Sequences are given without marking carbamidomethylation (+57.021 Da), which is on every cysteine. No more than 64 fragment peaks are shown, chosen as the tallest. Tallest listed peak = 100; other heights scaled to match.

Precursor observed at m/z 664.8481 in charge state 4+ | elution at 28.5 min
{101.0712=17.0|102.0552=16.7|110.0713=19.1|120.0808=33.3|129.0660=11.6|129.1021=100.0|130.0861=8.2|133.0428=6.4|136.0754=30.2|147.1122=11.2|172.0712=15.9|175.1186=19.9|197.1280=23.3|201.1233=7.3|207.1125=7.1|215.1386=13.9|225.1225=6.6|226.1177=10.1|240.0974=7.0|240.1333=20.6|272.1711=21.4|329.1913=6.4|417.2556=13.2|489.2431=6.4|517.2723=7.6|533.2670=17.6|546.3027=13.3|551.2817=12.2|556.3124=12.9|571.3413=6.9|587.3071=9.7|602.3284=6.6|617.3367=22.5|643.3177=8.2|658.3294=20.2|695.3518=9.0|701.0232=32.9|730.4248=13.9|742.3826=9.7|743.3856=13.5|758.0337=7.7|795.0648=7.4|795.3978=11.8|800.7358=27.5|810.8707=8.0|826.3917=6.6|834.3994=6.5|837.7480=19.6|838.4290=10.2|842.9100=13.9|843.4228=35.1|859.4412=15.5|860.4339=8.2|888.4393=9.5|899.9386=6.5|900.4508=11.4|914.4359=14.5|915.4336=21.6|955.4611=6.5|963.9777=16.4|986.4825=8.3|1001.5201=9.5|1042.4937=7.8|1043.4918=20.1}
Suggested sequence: KQLADERSNRDELELELAENRK [90%]
Calculated mass: 2655.3576 Da
Precursor mass error: +2.1 ppm
Bond coverage: 9 of 21
Protein: Nuclear mitotic apparatus protein 1 (NUMA1, Q14980)
Location: 221-242
Species: Homo sapiens
Order not shown by the fragments: L3-D5, E6-E14, L15-E16, N20-R21
Fragment ions: 101.0712 -> immonium Q, 102.0552 -> immonium E, 120.0808 -> b2-H2O 2+, 129.1021 -> y1-H2O, 130.0861 -> y1-NH3, 147.1122 -> y1, 240.1333 -> b2-NH3, 417.2556 -> y3, 546.3027 -> y4, 556.3124 -> b5, 617.3367 -> y5, 701.0232 -> y17 3+, 730.4248 -> y6, 800.7358 -> y20 3+, 834.3994 -> b14-NH3 2+, 842.9100 -> b14 2+, 843.4228 -> y21 3+, 899.9386 -> y15-NH3 2+, 955.4611 -> b16-NH3 2+, 963.9777 -> b16 2+

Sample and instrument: Origin (species): Homo sapiens. Sample details: material: peripheral blood mononuclear cells; treatment: inflammatory stimulation plus dexamethasone; extract: nuclear proteins; method: Q Exactive LC-MS/MS. The protein sample was treated with trypsin for digestion. Acquired with HCD fragmentation.